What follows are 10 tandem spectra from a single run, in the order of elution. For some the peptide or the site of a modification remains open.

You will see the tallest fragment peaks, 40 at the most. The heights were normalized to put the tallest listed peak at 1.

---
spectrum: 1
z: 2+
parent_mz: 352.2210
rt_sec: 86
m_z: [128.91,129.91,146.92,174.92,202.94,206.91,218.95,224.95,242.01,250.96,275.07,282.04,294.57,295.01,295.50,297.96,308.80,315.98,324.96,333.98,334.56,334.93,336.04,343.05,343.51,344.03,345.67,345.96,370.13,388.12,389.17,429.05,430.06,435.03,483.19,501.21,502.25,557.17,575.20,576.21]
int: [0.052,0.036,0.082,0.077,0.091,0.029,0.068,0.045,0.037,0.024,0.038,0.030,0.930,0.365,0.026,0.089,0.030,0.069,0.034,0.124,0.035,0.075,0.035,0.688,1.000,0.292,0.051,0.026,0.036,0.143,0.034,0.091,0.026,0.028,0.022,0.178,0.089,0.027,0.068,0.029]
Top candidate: KLSTAIA (prob. 25%); other (prob. 75%)
Ion assignments:
mz,ion
202.94,y2
575.20,y6
242.01,b2
501.21,b5
557.17,y6-H2O
224.95,b2-NH3
483.19,b5-H2O
343.51,parent-H2O++
576.21,y6 isotope

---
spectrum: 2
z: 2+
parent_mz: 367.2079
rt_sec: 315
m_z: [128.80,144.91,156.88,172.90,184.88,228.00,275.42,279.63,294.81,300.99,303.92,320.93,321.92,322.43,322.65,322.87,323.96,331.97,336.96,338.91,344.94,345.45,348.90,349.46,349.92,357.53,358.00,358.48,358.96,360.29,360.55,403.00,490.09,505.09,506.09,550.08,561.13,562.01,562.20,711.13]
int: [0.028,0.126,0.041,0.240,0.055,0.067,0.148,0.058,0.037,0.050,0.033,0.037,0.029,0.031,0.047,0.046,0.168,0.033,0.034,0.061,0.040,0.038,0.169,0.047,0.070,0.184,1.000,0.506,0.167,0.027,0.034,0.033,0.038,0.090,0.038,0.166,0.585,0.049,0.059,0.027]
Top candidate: TAATELK (prob. 80%); other (prob. 20%)
Ion assignments:
mz,ion
490.09,y4
561.13,y5
172.90,b2
344.94,b4
144.91,a2
358.00,parent-H2O++
562.01,y5 isotope

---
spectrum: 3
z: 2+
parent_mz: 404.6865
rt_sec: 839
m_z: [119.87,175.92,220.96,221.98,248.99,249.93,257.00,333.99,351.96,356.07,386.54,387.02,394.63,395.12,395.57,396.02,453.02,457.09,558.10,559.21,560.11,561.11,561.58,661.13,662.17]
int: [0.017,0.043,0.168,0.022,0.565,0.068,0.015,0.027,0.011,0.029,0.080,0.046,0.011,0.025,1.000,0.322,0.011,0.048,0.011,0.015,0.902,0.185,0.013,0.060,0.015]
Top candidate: FTCTVTH (prob. 98%)
Ion assignments:
mz,ion
257.00,y2
356.07,y3
457.09,y4
560.11,y5
661.13,y6
248.99,b2
351.96,b3
453.02,b4
333.99,b3-H2O
220.96,a2
395.57,parent-H2O++
561.11,y5 isotope
662.17,y6 isotope

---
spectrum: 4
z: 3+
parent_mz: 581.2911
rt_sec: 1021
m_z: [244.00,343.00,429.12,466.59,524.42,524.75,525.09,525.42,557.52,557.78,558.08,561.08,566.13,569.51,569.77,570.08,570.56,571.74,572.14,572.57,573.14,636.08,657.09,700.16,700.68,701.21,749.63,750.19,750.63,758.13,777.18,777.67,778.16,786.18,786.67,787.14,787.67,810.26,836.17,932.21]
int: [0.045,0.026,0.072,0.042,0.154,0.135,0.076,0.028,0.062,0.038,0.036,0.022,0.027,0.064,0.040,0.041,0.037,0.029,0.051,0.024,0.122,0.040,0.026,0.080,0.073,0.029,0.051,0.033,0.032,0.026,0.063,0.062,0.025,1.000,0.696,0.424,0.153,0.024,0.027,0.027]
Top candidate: EKLTMLPECPEGAGGLP (prob. 30%); other (prob. 70%)
Ion assignments:
mz,ion
700.16,b13++

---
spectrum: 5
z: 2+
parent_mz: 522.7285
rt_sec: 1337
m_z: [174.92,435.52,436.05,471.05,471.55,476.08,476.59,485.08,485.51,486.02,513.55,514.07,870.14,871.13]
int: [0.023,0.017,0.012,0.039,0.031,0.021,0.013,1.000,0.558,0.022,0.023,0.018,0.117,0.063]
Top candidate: KGDTFSCMVG (prob. 45%); other (prob. 55%)
Ion assignments:
mz,ion
174.92,y2
870.14,b8
485.08,b9++
513.55,parent-H2O++
871.13,b8 isotope

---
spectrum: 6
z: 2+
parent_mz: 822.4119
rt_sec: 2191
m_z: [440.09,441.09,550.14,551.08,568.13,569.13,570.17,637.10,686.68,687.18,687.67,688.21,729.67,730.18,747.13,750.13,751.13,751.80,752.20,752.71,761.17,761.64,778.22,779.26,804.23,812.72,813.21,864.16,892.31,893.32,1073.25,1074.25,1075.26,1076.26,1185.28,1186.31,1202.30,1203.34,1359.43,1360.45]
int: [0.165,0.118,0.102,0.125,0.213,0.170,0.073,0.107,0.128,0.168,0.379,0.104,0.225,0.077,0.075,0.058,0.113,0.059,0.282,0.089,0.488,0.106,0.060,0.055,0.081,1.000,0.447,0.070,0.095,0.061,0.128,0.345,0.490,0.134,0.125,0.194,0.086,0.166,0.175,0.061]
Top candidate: WPGTAAPAASYTPTPR (prob. 25%); HFRPELEERM[+15.9949]QR (prob. 5%); other (prob. 70%)
More than one peptide fits the precursor and some of the fragments.
Ion assignments (top candidate):
mz,ion
892.31,y8
729.67,y15++
752.20,b8
813.21,parent-H2O++
893.32,y8 isotope

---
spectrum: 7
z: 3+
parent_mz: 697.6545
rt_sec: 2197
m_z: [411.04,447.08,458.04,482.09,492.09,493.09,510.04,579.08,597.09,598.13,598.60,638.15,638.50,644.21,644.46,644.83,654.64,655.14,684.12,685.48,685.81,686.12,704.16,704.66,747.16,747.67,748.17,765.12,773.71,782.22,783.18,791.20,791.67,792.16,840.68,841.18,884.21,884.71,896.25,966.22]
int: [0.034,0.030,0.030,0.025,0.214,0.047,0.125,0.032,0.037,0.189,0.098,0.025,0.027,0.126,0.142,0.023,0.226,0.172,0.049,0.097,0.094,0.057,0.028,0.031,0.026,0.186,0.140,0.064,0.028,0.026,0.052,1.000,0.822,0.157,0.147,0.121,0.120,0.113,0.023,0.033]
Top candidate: GCYSVSSVLPGCAEPWNHGK (prob. 90%)
Ion assignments:
mz,ion
598.13,y11++
654.64,y12++
704.16,y13++
747.67,y14++
791.20,y15++
840.68,y16++
884.21,y17++
644.46,y18+++
411.04,b4
510.04,b5
597.09,b6
684.12,b7
783.18,b8
896.25,b9
492.09,b5-H2O
579.08,b6-H2O
765.12,b8-H2O
493.09,b5-H2O isotope

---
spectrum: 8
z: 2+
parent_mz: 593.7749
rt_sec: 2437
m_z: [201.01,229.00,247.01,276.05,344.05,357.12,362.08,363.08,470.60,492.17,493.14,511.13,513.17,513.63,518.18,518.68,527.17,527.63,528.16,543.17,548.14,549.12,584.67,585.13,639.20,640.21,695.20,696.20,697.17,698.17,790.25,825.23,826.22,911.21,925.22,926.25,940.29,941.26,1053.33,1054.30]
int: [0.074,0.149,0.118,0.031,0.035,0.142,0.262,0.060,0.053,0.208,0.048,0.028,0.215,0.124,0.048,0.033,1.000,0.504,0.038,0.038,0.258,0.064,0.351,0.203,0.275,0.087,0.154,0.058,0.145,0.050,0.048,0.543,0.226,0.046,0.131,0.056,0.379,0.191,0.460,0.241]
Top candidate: AWAYFSDVDL (prob. 55%); other (prob. 45%)
Ion assignments:
mz,ion
247.01,y2
548.14,y5
695.20,y6
492.17,b4
639.20,b5
940.29,b8
229.00,y2-H2O
911.21,y8-H2O
584.67,parent-H2O++
493.14,b4 isotope
549.12,y5 isotope
640.21,b5 isotope
696.20,y6 isotope
941.26,b8 isotope

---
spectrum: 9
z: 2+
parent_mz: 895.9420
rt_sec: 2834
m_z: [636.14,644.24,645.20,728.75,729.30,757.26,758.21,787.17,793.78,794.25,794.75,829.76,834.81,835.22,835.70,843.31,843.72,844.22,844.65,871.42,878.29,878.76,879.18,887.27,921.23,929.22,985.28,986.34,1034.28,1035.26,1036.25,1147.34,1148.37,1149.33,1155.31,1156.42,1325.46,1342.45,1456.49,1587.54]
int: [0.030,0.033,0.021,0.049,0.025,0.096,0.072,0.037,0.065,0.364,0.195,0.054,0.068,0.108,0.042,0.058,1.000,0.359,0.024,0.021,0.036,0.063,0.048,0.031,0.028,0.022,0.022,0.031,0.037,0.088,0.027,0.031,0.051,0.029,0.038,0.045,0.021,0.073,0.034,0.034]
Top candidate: ITTGGDVINNGLWNMVS (prob. 85%); other (prob. 15%)
Ion assignments:
mz,ion
636.14,y5
1034.28,y9
1147.34,y10
644.24,b7
757.26,b8
871.42,b9
985.28,b10
1155.31,b12
843.31,a9

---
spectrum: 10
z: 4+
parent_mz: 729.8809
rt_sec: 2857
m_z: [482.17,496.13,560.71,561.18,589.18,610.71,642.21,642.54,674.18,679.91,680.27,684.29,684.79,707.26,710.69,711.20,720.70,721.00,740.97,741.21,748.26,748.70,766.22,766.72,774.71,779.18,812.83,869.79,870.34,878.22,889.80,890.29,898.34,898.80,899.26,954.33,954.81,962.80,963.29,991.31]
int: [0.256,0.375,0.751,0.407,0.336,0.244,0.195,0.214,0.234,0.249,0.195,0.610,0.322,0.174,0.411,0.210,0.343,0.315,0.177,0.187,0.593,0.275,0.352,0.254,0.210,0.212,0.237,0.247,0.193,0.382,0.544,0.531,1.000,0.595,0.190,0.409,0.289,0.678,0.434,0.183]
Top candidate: no confident match

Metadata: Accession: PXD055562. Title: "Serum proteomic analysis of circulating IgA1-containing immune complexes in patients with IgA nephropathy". Biological source: Homo sapiens. The study asks which serum proteins travel with IgA1 in circulating immune complexes in IgA nephropathy. Serum IgA1 from patients and healthy controls was purified and separated by size exclusion chromatography into three molecular forms: immune complexes, polymeric IgA1 and monomeric IgA1. Each form was proteolytically digested and its proteome profiled by LC-MS. Digestion was done with trypsin. Acquisition: CID on LTQ Orbitrap Velos. Fragments were measured at unit resolution, so match them within 0.5 m/z.